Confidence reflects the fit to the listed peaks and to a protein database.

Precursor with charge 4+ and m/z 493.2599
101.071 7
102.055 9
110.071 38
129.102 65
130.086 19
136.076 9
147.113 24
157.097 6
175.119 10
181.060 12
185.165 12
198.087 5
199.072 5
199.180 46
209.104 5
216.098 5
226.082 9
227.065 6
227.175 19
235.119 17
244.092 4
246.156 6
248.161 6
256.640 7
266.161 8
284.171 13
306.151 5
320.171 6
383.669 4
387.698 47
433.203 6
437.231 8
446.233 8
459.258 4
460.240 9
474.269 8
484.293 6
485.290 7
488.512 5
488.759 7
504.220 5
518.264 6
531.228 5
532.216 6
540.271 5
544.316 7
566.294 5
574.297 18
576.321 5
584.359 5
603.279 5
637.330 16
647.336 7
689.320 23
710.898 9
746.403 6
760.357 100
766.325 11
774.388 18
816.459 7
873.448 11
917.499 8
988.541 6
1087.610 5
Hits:
1. QDPAHPHVVATGGKENALK picked at isotope +1, 0.90
Elemental formula: C85H137N27O27; Monoisotopic mass: 1968.0177 Da; Matched intensity: 35%; Observed mass: 1969.010 Da (M+1 peak)
Fragment matches:
ion	m/z
y1-H2O	129.102
immonium H	110.071
y1	147.113
y1-NH3	130.086
b7-NH3	766.325
immonium E	102.055
b2-H2O	226.082
y14²⁺	710.898
y9	917.499
y14³⁺	474.269
a1	101.071
y8	816.459
p-NH3⁴⁺	488.759
y10	988.541
b2-NH3	227.065
b5-NH3	532.216
b8-NH3²⁺	433.203
p-H2O⁴⁺	488.512
int. PAHPH	540.271
b5-H2O	531.228
a2	216.098
y11	1087.610
b2	244.092
b7-NH3²⁺	383.669
y9²⁺	459.258

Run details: Sample origin: Homo sapiens. Recorded for this sample: material: cell line; strain: PEO4. Proteolysis was carried out with trypsin. Precursor fragmentation: HCD.